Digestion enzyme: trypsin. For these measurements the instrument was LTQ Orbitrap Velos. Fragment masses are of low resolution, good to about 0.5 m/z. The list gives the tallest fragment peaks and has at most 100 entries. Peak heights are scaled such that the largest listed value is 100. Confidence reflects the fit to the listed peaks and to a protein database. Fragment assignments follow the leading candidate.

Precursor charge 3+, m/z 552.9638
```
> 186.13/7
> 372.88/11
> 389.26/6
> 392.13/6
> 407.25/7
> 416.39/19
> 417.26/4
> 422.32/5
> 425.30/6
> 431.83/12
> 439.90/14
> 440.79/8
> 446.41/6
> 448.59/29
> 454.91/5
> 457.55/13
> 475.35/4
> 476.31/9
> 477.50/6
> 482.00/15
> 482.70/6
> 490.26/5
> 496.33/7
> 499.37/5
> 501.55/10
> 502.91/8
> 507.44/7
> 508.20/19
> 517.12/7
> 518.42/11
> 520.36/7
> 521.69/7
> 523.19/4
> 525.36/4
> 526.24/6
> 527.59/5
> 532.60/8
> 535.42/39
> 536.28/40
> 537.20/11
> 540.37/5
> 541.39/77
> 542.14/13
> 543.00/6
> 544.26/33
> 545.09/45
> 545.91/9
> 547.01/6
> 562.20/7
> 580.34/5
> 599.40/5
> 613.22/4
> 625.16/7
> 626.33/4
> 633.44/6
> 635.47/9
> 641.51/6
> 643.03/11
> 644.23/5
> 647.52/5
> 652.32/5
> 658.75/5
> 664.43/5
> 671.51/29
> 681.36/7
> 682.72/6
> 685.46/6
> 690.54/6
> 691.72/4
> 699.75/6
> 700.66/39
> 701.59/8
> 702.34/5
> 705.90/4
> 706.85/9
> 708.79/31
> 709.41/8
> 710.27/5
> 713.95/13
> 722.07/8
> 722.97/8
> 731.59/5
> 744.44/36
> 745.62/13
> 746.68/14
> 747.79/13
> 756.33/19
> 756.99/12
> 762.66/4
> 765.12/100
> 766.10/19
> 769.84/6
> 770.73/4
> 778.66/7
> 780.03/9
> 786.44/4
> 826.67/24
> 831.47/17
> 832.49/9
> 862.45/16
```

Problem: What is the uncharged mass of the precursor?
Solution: Evaluating 3 × (m/z − 1.00728) gives 1655.870 Da.

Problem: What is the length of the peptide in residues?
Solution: 15 amino acid residues.

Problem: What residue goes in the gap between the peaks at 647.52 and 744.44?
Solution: A residue mass of 97.05, that of proline (P), matches the observed gap of 96.92.

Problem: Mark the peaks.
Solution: 765.12 is y14^2, 700.66 is y13^2, 744.44 is y6, 544.26 is y10^2, 826.67 is b8, 416.39 is y7^2, 831.47 is y7, 457.55 is b9^2, 745.62 is y6+i, 372.88 is y6^2, 518.42 is y4, 832.49 is y7+i, 389.26 is y3, 641.51 is b6, 499.37 is b4, 647.52 is y5

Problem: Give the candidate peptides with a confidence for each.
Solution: KELQAAGKSPEELEK
Probability: 0.99

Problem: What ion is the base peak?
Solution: At m/z 765.12: y14^2, corresponding to the last 14 residues (ELQAAGKSPEELEK), charge 2+.

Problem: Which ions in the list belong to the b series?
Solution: b4, b6, b8 and b9.